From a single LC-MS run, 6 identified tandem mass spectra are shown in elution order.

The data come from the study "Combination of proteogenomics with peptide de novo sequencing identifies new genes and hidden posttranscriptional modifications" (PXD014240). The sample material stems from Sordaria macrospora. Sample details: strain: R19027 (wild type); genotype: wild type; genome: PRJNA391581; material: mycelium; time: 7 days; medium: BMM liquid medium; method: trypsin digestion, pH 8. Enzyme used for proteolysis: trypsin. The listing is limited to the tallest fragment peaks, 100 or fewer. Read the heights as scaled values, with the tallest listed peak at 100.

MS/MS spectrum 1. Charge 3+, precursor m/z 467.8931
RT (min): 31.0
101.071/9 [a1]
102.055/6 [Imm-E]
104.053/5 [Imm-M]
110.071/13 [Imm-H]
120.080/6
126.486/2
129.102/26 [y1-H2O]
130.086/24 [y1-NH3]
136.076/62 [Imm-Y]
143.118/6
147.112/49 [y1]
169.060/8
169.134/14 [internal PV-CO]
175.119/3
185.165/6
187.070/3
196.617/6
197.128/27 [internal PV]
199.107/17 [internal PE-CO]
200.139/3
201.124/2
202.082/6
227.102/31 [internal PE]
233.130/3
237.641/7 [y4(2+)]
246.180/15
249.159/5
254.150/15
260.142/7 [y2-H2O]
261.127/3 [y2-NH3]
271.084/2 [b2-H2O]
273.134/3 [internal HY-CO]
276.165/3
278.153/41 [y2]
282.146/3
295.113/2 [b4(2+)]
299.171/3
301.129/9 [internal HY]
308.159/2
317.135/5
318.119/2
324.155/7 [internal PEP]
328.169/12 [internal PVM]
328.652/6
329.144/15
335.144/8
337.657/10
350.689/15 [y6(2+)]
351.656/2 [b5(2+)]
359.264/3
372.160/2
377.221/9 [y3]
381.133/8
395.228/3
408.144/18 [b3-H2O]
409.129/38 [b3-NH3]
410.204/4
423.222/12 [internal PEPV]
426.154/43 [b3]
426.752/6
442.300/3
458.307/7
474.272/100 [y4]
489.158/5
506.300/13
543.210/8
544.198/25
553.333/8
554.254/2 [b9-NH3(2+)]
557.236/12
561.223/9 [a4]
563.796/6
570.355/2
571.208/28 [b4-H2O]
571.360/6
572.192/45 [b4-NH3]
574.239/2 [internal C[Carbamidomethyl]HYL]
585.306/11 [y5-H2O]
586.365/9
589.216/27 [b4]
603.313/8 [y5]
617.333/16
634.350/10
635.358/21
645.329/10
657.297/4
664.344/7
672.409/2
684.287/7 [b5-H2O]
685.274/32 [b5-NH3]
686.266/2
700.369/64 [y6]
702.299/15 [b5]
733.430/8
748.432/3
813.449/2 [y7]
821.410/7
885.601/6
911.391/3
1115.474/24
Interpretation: QC[Carbamidomethyl]HYLPEPVMK
Estimated confidence: 0.99
Not ruled out: none
Mods: carbamidomethylation on C2 | Theoretical neutral mass: 1400.6581 Da | Bond coverage: 8 of 10 | Organism: Sordaria macrospora | Order not fixed by the main ion series: Q1-H3

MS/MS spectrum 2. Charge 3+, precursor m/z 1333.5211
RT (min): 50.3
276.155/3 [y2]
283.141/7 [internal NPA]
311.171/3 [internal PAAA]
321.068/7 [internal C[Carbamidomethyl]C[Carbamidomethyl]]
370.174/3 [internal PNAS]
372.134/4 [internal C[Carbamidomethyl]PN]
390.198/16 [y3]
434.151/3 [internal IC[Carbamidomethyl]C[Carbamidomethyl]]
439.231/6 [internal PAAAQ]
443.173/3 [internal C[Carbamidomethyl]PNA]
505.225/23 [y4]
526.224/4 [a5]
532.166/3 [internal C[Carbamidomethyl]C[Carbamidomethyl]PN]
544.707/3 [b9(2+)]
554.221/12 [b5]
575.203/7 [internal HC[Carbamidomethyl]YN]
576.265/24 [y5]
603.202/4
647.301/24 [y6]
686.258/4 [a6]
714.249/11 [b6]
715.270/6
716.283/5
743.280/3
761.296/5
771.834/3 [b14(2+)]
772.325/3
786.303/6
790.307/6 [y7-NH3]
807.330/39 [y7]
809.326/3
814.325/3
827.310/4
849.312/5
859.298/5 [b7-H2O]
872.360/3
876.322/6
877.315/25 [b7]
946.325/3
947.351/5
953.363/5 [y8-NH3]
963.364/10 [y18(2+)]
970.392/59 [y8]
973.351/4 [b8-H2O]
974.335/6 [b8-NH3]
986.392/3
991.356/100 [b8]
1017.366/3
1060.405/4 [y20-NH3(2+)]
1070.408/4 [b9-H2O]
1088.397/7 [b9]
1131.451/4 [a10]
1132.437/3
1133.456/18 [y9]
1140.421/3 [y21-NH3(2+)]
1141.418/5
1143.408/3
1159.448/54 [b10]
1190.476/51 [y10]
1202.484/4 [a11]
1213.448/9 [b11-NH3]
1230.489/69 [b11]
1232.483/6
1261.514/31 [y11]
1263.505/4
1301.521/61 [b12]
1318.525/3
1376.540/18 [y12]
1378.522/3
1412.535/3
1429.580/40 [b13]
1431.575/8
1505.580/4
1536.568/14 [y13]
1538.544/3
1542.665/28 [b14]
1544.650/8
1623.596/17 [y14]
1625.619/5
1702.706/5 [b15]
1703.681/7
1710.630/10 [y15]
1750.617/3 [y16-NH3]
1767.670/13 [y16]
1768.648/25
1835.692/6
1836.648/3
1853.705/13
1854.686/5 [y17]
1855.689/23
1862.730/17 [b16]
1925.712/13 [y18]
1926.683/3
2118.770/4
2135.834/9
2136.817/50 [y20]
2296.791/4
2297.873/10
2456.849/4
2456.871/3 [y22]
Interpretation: DDSVHC[Carbamidomethyl]YNPAAAQIC[Carbamidomethyl]C[Carbamidomethyl]PNASGSSC[Carbamidomethyl]DAGYYC[Carbamidomethyl]AADNEK
Estimated confidence: 0.99
Not ruled out: none
Mods: carbamidomethylation on C6, carbamidomethylation on C15, carbamidomethylation on C16, carbamidomethylation on C24 and carbamidomethylation on C30 | Theoretical neutral mass: 3997.5342 Da | Bond coverage: 29 of 35 | Organism: Sordaria macrospora | Order not fixed by the main ion series: D1-H5, P17-N18, E35-K36

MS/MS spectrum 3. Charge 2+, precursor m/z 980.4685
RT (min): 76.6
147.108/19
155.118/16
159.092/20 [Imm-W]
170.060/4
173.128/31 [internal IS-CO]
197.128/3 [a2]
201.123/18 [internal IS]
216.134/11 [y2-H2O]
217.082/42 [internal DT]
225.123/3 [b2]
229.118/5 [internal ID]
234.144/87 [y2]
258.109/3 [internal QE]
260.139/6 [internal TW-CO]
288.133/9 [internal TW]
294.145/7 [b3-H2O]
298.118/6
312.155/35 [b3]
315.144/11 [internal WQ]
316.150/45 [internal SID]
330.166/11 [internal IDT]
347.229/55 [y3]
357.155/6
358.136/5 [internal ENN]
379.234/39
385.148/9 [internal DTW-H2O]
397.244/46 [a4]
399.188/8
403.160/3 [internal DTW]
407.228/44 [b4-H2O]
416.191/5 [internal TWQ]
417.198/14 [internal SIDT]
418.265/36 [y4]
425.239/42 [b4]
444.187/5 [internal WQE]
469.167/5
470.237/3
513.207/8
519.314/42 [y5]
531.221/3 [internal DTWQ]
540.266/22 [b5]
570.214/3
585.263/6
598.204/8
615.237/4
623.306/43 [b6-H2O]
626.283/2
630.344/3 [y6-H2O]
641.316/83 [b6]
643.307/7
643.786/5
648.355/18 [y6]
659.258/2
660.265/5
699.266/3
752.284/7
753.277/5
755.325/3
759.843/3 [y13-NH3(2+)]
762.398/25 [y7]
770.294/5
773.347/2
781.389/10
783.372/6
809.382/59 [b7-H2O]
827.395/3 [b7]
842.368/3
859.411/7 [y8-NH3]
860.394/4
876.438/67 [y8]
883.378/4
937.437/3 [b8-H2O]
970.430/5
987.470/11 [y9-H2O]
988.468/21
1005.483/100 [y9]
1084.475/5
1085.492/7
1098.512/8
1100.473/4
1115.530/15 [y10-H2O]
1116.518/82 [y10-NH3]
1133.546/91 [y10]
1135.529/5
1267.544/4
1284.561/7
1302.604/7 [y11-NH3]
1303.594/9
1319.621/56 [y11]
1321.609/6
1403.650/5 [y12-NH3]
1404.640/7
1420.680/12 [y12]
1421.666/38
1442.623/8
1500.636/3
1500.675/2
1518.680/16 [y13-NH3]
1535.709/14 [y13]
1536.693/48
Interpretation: [Gln->pyro-Glu]-QISIDTWQENNETALSK
Estimated confidence: 0.99
Not ruled out: none
Mods: cyclisation to pyroglutamate on the N-terminus | Theoretical neutral mass: 1958.9222 Da | Bond coverage: 14 of 16 | Organism: Sordaria macrospora | Order not fixed by the main ion series: Q1-I2, S16-K17

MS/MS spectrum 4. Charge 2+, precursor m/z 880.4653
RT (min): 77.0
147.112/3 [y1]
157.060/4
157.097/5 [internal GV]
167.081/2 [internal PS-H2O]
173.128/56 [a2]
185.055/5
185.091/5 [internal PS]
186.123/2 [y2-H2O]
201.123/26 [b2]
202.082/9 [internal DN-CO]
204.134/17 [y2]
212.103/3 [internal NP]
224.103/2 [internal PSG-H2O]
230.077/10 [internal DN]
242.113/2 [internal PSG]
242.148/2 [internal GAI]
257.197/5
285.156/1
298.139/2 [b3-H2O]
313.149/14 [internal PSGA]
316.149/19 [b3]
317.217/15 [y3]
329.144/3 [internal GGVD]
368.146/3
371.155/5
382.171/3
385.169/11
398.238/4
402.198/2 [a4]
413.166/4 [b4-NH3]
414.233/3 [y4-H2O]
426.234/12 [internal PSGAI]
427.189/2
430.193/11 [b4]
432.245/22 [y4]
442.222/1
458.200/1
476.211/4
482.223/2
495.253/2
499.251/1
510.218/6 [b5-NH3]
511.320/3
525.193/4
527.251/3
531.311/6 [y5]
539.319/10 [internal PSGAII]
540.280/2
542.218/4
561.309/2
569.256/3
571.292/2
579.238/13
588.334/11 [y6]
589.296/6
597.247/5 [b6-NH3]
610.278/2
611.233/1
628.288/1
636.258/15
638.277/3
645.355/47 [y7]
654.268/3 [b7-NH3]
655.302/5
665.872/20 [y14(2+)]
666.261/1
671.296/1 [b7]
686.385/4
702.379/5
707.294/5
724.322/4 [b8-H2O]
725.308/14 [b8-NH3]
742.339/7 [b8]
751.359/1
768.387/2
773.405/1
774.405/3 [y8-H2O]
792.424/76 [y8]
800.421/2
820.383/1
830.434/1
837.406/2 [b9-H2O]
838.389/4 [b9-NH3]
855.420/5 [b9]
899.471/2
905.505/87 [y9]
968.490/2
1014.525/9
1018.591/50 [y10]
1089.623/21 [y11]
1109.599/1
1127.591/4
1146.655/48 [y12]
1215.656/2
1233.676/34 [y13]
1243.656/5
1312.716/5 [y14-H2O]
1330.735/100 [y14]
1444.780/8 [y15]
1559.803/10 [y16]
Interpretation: SIDNPSGAIIFGGVDLGK
Estimated confidence: 0.99
Not ruled out: none
Mods: none | Theoretical neutral mass: 1758.9152 Da | Bond coverage: 16 of 17 | Organism: Sordaria macrospora | Order not fixed by the main ion series: S1-I2

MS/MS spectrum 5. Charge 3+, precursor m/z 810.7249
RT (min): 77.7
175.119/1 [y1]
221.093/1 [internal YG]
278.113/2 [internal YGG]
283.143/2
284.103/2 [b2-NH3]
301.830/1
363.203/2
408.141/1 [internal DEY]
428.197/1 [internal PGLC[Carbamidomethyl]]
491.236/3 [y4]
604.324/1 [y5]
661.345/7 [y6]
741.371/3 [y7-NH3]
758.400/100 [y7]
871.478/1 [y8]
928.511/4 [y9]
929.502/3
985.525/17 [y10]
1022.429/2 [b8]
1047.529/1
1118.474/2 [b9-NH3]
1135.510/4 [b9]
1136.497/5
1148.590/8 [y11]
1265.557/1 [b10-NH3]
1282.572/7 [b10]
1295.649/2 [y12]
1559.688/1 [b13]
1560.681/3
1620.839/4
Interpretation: WNEGKDEYLFYGGIPGLC[Carbamidomethyl]VGR
Estimated confidence: 0.99
Not ruled out: none
Mods: carbamidomethylation on C18 | Theoretical neutral mass: 2429.1474 Da | Bond coverage: 11 of 20 | Organism: Sordaria macrospora | Order not fixed by the main ion series: W1-Y8, C18-G20

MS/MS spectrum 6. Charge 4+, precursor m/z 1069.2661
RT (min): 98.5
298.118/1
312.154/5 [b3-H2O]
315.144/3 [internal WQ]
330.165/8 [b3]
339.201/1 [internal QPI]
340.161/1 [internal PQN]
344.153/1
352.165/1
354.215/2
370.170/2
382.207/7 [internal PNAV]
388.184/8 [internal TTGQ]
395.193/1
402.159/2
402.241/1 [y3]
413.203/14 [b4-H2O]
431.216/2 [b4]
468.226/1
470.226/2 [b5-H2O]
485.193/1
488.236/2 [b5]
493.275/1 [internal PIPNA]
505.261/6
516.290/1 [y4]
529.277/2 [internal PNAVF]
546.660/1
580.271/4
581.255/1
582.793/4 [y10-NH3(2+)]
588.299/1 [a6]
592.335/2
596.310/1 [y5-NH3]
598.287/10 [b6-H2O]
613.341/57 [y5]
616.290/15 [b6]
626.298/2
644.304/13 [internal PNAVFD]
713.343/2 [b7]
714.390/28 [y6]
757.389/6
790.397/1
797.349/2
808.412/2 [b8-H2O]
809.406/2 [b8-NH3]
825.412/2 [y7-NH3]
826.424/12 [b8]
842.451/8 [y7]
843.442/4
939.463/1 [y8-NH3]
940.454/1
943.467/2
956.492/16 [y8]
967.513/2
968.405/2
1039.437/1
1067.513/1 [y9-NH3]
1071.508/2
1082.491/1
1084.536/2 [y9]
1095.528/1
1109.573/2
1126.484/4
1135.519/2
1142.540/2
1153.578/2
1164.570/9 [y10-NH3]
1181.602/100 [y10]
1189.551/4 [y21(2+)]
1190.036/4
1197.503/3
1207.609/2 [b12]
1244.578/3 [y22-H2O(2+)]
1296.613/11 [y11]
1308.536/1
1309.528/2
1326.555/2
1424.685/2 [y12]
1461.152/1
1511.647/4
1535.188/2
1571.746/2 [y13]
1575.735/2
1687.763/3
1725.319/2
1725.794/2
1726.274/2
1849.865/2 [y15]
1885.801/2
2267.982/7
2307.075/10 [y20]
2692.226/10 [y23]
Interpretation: DITTGQPIPNAVFDIWQASANGKYDFQDPQNQTPNNLR
Estimated confidence: 0.99
Not ruled out: none
Mods: none | Theoretical neutral mass: 4273.0465 Da | Bond coverage: 22 of 37 | Organism: Sordaria macrospora | Order not fixed by the main ion series: D1-T3, P9-V12, F13-I15, W16-Q17, S19-K23, Y24-D25, N36-R38